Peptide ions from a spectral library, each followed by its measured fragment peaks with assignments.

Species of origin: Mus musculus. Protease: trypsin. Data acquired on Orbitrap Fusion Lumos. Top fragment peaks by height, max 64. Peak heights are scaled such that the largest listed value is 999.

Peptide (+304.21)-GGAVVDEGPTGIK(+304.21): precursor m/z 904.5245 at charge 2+
```
> 138.055[52]
> 175.119[56]
> 230.170[411]
> 232.177[115]
> 238.119[60] = internal-GPT-H2O
> 256.129[38] = internal-GPT
> 305.214[312] = cleaved tag
> 362.236[189] = b1
> 388.288[110]
> 418.298[53]
> 419.257[129] = b2
> 424.182[54]
> 434.257[114]
> 451.283[56]
> 451.320[999] = y1
> 462.300[204] = a3
> 490.294[557] = b3
> 505.294[82]
> 508.342[93]
> 561.367[136] = a4
> 564.404[161] = y2
> 565.362[44]
> 566.366[92]
> 573.341[33]
> 589.363[651] = b4
> 621.426[323] = y3
> 664.333[38]
> 679.451[102]
> 688.431[332] = b5
> 715.406[35]
> 752.916[34]
> 797.451[63]
> 802.463[35]
> 803.458[526] = b6
> 819.526[190] = y5
> 841.440[124]
> 876.545[353] = y6
> 880.503[43]
> 887.563[58]
> 932.501[238] = b7
> 962.502[34]
> 987.577[77] = y7-H2O
> 989.521[175] = b8
> 1005.588[186] = y7
> 1103.609[47]
> 1120.617[142] = y8
> 1175.615[37]
> 1187.612[43] = b10
> 1188.628[90]
> 1219.681[100] = y9
> 1227.632[36]
> 1244.649[66] = b11
> 1305.731[67]
> 1319.763[59]
> 1330.729[42]
> 1358.732[148]
> 1376.756[54]
> 1488.767[36]
> 1504.833[65]
> 1579.871[109]
> 1630.885[82]
> 1633.901[43]
> 1647.904[290]
> 1791.032[101]
```
Confidence: 99%

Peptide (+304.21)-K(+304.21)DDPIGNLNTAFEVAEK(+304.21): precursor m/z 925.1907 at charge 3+
```
> 120.080[41] = imm. F
> 212.102[46]
> 216.097[62] = internal-NT
> 230.170[227]
> 232.177[48]
> 277.118[49] = internal-FE
> 305.214[326] = cleaved tag
> 311.172[40]
> 323.225[63]
> 376.288[363]
> 388.286[47]
> 404.283[753]
> 426.776[87] = b2++
> 451.319[422] = y1
> 483.789[65]
> 532.815[56] = b4++
> 538.248[355]
> 562.351[54] = y2-H2O
> 580.362[258] = y2
> 593.270[37]
> 602.382[100]
> 605.400[45]
> 651.399[430] = y3
> 660.897[51]
> 737.517[38] = b1
> 750.468[246] = y4
> 779.947[46]
> 807.437[110]
> 810.444[64]
> 852.543[46] = b2
> 861.497[58] = y5-H2O
> 879.509[226] = y5
> 916.988[45]
> 938.455[41]
> 948.536[49]
> 967.570[984] = b3
> 1004.542[53]
> 1013.052[74]
> 1026.580[250] = y6
> 1097.606[87] = y7
> 1151.007[47]
> 1156.601[57]
> 1177.707[193] = b5
> 1198.664[58] = y8
> 1234.727[99] = b6
> 1248.607[128]
> 1312.717[55] = y9
> 1348.772[321] = b7
> 1402.668[71]
> 1428.702[72]
> 1429.677[48]
> 1433.857[90] = a8
> 1446.707[999]
> 1461.856[137] = b8
> 1575.905[140] = b9
> 1605.822[41]
> 1620.818[42]
> 1658.932[114] = b10-H2O
> 1676.941[65] = b10
> 1688.833[58]
> 1689.844[130]
> 1729.971[48] = b11-H2O
> 1747.988[56] = b11
> 1849.987[546]
```
Confidence: 99%